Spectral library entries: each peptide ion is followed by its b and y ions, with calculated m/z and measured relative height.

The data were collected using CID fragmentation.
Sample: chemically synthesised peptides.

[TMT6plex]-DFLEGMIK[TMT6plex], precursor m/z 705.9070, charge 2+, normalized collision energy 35
345.197	0.40 <b(1)>
376.276	0.51 <y(1)>
489.360	0.26 <y(2)>
492.266	0.45 <b(2)>
605.350	0.55 <b(3)>
620.400	0.12 <y(3)>
677.422	1.00 <y(4)>
734.392	0.66 <b(4)>
791.414	0.21 <b(5)>
806.464	0.51 <y(5)>
919.548	0.35 <y(6)>
922.454	0.40 <b(6)>
1035.538	0.28 <b(7)>
1066.617	0.39 <y(7)>

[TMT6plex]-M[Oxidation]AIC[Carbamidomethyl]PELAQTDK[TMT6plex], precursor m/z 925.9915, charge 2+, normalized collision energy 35
376.276	0.68 <y(1)>
377.206	0.20 <b(1)>
448.243	0.12 <b(2)>
491.303	0.10 <y(2)>
561.327	0.24 <b(3)>
592.350	0.17 <y(3)>
645.832	0.02 <y(9) 2+>
702.374	0.03 <y(10) 2+>
720.409	0.18 <y(4)>
721.357	0.32 <b(4)>
791.446	0.32 <y(5)>
904.530	0.25 <y(6)>
947.453	0.08 <b(6)>
1033.573	0.04 <y(7)>
1060.537	0.14 <b(7)>
1130.625	1.00 <y(8)>
1131.574	0.49 <b(8)>
1259.633	0.08 <b(9)>
1290.656	0.67 <y(9)>
1360.680	0.03 <b(10)>
1403.740	0.16 <y(10)>
1474.777	0.22 <y(11)>
1475.707	0.47 <b(11)>

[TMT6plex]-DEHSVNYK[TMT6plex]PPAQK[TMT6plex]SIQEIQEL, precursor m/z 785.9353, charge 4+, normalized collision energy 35
345.197	0.03 <b(1)>
349.669	0.01 <b(4) 2+>
389.203	0.02 <y(3)>
456.225	0.01 <b(6) 2+>
474.240	0.01 <b(2)>
477.926	0.07 <b(8) 3+>
608.993	0.01 <b(12) 3+>
611.299	0.01 <b(3)>
631.330	0.01 <y(5)>
698.331	0.01 <b(4)>
716.385	0.20 <b(8) 2+>
722.914	0.01 <y(10) 2+>
728.079	0.14 <b(13) 3+>
744.100	0.01 <y(15) 3+>
757.090	0.07 <b(14) 3+>
758.433	0.02 <y(11) 2+>
759.388	0.02 <y(6)>
764.912	0.03 <b(9) 2+>
794.784	0.13 <b(15) 3+>
837.471	0.30 <b(16) 3+>
848.957	0.01 <b(11) 2+>
855.485	0.08 <y(13) 2+>
880.485	0.45 <b(17) 3+>
912.986	0.02 <b(12) 2+>
918.179	1.00 <b(18) 3+>
932.848	0.03 <y(20) 3+>
960.866	0.88 <b(19) 3+>
1003.880	0.22 <b(20) 3+>
1034.114	0.01 <y(14) 2+>
1115.646	0.01 <y(15) 2+>
1172.667	0.02 <y(16) 2+>

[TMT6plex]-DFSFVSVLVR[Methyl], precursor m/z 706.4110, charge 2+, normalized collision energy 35
288.203	0.02 <y(2)>
345.197	0.55 <b(1)>
401.287	0.05 <y(3)>
492.266	0.26 <b(2)>
500.355	0.06 <y(4)>
579.298	0.36 <b(3)>
587.388	0.29 <y(5)>
686.456	0.25 <y(6)>
726.366	0.64 <b(4)>
825.434	0.51 <b(5)>
833.524	0.37 <y(7)>
912.466	0.48 <b(6)>
920.556	0.66 <y(8)>
1011.535	0.62 <b(7)>
1067.625	0.99 <y(9)>
1124.619	1.00 <b(8)>
1223.687	0.60 <b(9)>

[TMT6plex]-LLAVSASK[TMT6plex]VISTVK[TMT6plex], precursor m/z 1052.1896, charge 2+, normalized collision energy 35
343.254	0.28 <b(1)>
376.276	0.48 <y(1)>
456.338	0.45 <b(2)>
475.344	0.20 <y(2)>
527.375	0.72 <b(3)>
576.392	0.24 <y(3)>
614.905	0.12 <b(8) 2+>
616.921	0.05 <y(7) 2+>
626.444	0.51 <b(4)>
660.437	0.09 <y(8) 2+>
663.424	0.75 <y(4)>
664.439	0.32 <b(9) 2+>
695.955	0.18 <y(9) 2+>
713.476	0.29 <b(5)>
720.981	0.23 <b(10) 2+>
739.471	0.18 <y(10) 2+>
764.497	0.12 <b(11) 2+>
776.508	0.43 <y(5)>
784.513	0.20 <b(6)>
789.006	0.15 <y(11) 2+>
815.021	0.08 <b(12) 2+>
824.524	0.16 <y(12) 2+>
864.555	0.11 <b(13) 2+>
871.545	0.16 <b(7)>
875.576	0.41 <y(6)>
881.066	0.24 <y(13) 2+>
1228.803	0.41 <b(8)>
1232.834	0.21 <y(7)>
1319.866	0.48 <y(8)>
1327.871	0.64 <b(9)>
1390.903	0.33 <y(9)>
1440.955	0.78 <b(10)>
1477.935	1.00 <y(10)>
1527.987	0.23 <b(11)>
1577.004	0.39 <y(11)>
1629.035	0.13 <b(12)>
1648.041	0.35 <y(12)>
1728.104	0.30 <b(13)>
1761.125	0.23 <y(13)>

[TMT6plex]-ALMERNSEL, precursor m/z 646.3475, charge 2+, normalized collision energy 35
261.145	0.01 <y(2)>
301.207	0.24 <b(1)>
414.291	0.31 <b(2)>
415.741	0.34 <b(5) 2+>
472.763	0.24 <b(6) 2+>
516.279	0.30 <b(7) 2+>
545.332	0.42 <b(3)>
580.800	1.00 <b(8) 2+>
618.321	0.49 <y(5)>
674.374	0.59 <b(4)>
747.363	0.12 <y(6)>
830.476	0.05 <b(5)>
878.404	0.27 <y(7)>
991.488	0.33 <y(8)>
1031.551	0.02 <b(7)>
1160.593	0.01 <b(8)>

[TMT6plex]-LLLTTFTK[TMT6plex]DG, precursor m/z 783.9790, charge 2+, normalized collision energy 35
343.254	0.22 <b(1)>
456.338	0.28 <b(2)>
548.324	0.07 <y(3)>
569.422	0.24 <b(3)>
649.372	0.12 <y(4)>
670.470	0.12 <b(4)>
688.950	0.22 <b(8) 2+>
746.463	1.00 <b(9) 2+>
771.518	0.05 <b(5)>
796.440	0.11 <y(5)>
897.488	0.21 <y(6)>
918.586	0.04 <b(6)>
998.536	0.40 <y(7)>
1019.634	0.04 <b(7)>
1111.620	0.25 <y(8)>
1224.704	0.23 <y(9)>

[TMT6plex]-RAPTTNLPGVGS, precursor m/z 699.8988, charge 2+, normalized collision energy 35
386.271	0.11 <b(1)>
416.214	0.81 <y(5)>
435.753	0.22 <b(6) 2+>
457.308	0.07 <b(2)>
492.295	0.30 <b(7) 2+>
529.298	0.07 <y(6)>
540.822	0.22 <b(8) 2+>
569.333	0.70 <b(9) 2+>
618.867	0.96 <b(10) 2+>
643.341	0.04 <y(7)>
647.377	0.63 <b(11) 2+>
655.409	0.07 <b(4)>
870.500	0.11 <b(6)>
942.489	0.07 <y(10)>
983.584	1.00 <b(7)>
1013.526	0.04 <y(11)>
1137.658	0.04 <b(9)>

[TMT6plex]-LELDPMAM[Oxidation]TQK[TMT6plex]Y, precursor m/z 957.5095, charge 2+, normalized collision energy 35
343.254	0.04 <b(1)>
472.297	0.13 <b(2)>
539.339	0.04 <y(2)>
585.381	0.07 <b(3)>
665.323	0.03 <y(9) 2+>
667.398	0.01 <y(3)>
700.408	1.00 <b(4)>
768.445	0.01 <y(4)>
866.973	0.23 <b(11) 2+>
915.481	0.04 <y(5)>
928.501	0.10 <b(6)>
986.518	0.03 <y(6)>
999.538	0.03 <b(7)>
1214.611	0.62 <y(8)>
1329.638	0.07 <y(9)>
1375.680	0.03 <b(10)>
1442.722	0.04 <y(10)>
1571.765	0.03 <y(11)>

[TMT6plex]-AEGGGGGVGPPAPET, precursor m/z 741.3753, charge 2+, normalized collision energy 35
346.161	0.52 <y(3)>
430.250	0.01 <b(2)>
514.251	0.01 <y(5)>
601.314	0.01 <b(5)>
611.304	0.28 <y(6)>
658.336	0.02 <b(6)>
668.325	0.41 <y(7)>
715.357	0.05 <b(7)>
767.393	0.03 <y(8)>
814.426	0.51 <b(8)>
824.415	0.02 <y(9)>
871.447	0.28 <b(9)>
881.436	0.01 <y(10)>
968.500	0.01 <b(10)>
1136.590	1.00 <b(12)>

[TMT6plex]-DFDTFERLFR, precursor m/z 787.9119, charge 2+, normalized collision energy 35
322.187	0.02 <y(2)>
345.197	0.16 <b(1)>
434.245	0.01 <y(6) 2+>
435.271	0.08 <y(3)>
484.769	0.22 <y(7) 2+>
492.266	0.03 <b(2)>
542.283	0.01 <y(8) 2+>
570.780	0.03 <b(7) 2+>
591.373	0.16 <y(4)>
607.292	0.84 <b(3)>
615.817	1.00 <y(9) 2+>
627.322	0.04 <b(8) 2+>
700.856	0.17 <b(9) 2+>
708.340	0.07 <b(4)>
720.415	0.02 <y(5)>
855.409	0.04 <b(5)>
867.484	0.01 <y(6)>
968.531	0.47 <y(7)>
984.451	0.16 <b(6)>
1083.558	0.03 <y(8)>
1140.552	0.03 <b(7)>
1230.627	0.09 <y(9)>
1400.705	0.09 <b(9)>

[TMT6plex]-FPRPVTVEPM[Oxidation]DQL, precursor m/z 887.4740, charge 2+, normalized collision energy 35
377.239	0.08 <b(1)>
513.819	0.01 <b(7) 2+>
578.340	0.15 <b(8) 2+>
619.276	0.23 <y(5)>
626.866	0.05 <b(9) 2+>
630.393	0.04 <b(3)>
699.358	0.04 <y(12) 2+>
700.384	0.04 <b(10) 2+>
727.445	0.05 <b(4)>
748.318	0.02 <y(6)>
757.897	1.00 <b(11) 2+>
821.927	0.24 <b(12) 2+>
826.514	0.05 <b(5)>
847.387	0.05 <y(7)>
927.561	0.03 <b(6)>
948.434	0.01 <y(8)>
1026.630	0.10 <b(7)>
1144.555	0.01 <y(10)>
1155.672	0.53 <b(8)>
1397.709	0.10 <y(12)>
1399.760	0.02 <b(10)>
1514.787	0.01 <b(11)>